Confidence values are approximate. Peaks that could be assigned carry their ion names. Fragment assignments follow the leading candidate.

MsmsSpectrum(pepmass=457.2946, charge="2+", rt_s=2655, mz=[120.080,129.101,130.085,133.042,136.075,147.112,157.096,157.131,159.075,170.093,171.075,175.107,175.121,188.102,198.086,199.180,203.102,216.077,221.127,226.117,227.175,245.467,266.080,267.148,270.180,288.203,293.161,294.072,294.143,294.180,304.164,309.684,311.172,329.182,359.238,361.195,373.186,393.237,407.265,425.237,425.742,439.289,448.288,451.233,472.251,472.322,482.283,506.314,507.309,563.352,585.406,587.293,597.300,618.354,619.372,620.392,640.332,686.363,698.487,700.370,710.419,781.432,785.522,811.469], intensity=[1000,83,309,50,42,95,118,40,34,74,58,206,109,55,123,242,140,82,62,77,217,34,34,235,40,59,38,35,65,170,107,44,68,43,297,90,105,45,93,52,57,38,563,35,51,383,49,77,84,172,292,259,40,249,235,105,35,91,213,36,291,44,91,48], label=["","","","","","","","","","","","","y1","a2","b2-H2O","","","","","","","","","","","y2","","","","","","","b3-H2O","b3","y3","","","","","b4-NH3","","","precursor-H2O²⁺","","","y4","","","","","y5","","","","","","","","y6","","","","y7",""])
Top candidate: QSLLLAIR, 99%
Formula: C41H76N12O11 | Theoretical neutral mass: 912.5757 Da | Mass error: -1.1 ppm | Protein: HECT-type E3 ubiquitin transferase (eel-1, U4PBY0) | Protein's organism: Caenorhabditis elegans | Observed mass: 912.575 Da | Stretches of unproven order: none

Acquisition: The sample under study is from Caenorhabditis elegans. Experimental condition: material: embryos; treatment: heat stress (26 °C); extract: GFP-Trap immunoprecipitation. Cleaved with trypsin. MS/MS on Orbitrap Exploris 480, fragmentation by HCD.